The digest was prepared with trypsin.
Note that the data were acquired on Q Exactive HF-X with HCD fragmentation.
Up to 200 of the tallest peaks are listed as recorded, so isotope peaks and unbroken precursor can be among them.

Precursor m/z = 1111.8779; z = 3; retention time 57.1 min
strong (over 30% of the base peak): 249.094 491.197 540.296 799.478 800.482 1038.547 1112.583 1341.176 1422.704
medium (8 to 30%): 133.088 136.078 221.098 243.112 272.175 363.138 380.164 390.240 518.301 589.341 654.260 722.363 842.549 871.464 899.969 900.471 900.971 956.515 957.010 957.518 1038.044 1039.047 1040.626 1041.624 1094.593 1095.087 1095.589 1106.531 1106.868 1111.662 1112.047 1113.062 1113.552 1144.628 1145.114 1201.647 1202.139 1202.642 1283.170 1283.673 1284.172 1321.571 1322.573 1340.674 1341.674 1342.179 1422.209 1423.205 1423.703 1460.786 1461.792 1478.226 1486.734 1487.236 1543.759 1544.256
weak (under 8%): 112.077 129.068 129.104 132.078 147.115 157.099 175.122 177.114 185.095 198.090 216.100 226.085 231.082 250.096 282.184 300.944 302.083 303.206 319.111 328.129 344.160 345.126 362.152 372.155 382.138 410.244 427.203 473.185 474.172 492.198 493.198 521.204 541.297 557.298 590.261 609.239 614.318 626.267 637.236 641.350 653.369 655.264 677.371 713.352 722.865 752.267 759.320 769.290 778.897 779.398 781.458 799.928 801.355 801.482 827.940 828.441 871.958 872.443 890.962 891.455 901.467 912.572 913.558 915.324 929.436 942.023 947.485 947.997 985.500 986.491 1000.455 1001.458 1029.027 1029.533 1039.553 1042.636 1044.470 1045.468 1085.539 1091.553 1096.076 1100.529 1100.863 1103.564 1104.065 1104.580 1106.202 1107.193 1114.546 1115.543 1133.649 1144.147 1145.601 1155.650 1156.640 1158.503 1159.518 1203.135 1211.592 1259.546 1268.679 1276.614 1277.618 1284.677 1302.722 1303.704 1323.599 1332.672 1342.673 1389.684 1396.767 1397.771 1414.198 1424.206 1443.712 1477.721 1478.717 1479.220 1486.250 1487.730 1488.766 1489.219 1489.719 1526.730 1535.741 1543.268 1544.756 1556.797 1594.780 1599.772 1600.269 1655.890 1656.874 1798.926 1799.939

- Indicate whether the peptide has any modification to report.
  Affirmative: oxidation on M1.

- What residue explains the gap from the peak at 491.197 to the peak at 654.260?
  Observed 163.063, residue mass 163.063, matched to tyrosine (Y).

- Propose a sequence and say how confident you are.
  M(ox)TNQYDYDVLYLGSGHGTFDGAIPLAQSGVK, 99%

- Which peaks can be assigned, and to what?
  129.068 internal GA, 129.104 y1-H2O, 136.078 immonium Y, 147.115 y1, 157.099 internal GV, 185.095 b2-CH4SO, 198.090 internal TN-H2O, 216.100 internal TN, 221.098 a2, 231.082 b2-H2O, 243.112 internal NQ, 249.094 b2, 250.096 b2 isotope, 282.184 internal AIP, 303.206 y3, 344.160 internal TNQ, 345.126 b3-H2O, 363.138 b3, 390.240 y4, 410.244 internal PLAQ, 473.185 b4-H2O, 474.172 b4-NH3, 491.197 b4, 492.198 b4 isotope, 493.198 internal DYDV, 518.301 y5, 521.204 internal NQYD, 589.341 y6, 590.261 b5-CH4SO, 626.267 a5, 637.236 b5-NH3, 654.260 b5, 655.264 b5 isotope, 752.267 b6-NH3, 769.290 b6, 781.458 y8-H2O, 799.478 y8, 800.482 y8 isotope, 801.482 y8 2nd isotope, 827.940 y17^2, 871.464 y18^2, 890.962 y19-H2O^2, 899.969 y19^2, 900.471 y19^2 isotope, 900.971 y19^2 2nd isotope, 901.467 y19^2 3rd isotope, 912.572 y9, 915.324 b7-NH3, 956.515 y20^2, 957.010 y20^2 isotope, 957.518 y20^2 2nd isotope, 1029.027 y21-H2O^2, 1029.533 y21-H2O^2 isotope, 1038.044 y21^2, 1038.547 y21^2 isotope, 1039.047 y21^2 2nd isotope, 1039.553 y21^2 3rd isotope, 1040.626 y11, 1041.624 y11 isotope, 1042.636 y11 2nd isotope, 1094.593 y22^2, 1095.087 y22^2 isotope, 1095.589 y22^2 2nd isotope, 1106.202 parent-NH3^3, 1106.531 parent-NH3^3 isotope, 1106.868 parent-NH3^3 2nd isotope, 1107.193 parent-NH3^3 3rd isotope, 1155.650 y12, 1201.647 y24^2, 1202.139 y24^2 isotope, 1202.642 y24^2 2nd isotope, 1203.135 y24^2 3rd isotope, 1259.546 b10, 1283.170 y25^2, 1283.673 y25^2 isotope, 1284.172 y25^2 2nd isotope, 1284.677 y25^2 3rd isotope, 1302.722 y13, 1340.674 y26^2, 1341.176 y26^2 isotope, 1341.674 y26^2 2nd isotope, 1342.179 y26^2 3rd isotope, 1422.209 y27^2, 1422.704 y27^2 isotope, 1423.205 y27^2 2nd isotope, 1423.703 y27^2 3rd isotope, 1460.786 y15, 1461.792 y15 isotope, 1477.721 y28-NH3^2, 1478.226 y28-NH3^2 isotope, 1478.717 y28-NH3^2 2nd isotope, 1479.220 y28-NH3^2 3rd isotope, 1486.250 y28^2, 1535.741 b29-H2O^2, 1543.268 y29^2, 1543.759 y29^2 isotope, 1544.256 y29^2 2nd isotope, 1544.756 y29^2 3rd isotope, 1798.926 y19, 1799.939 y19 isotope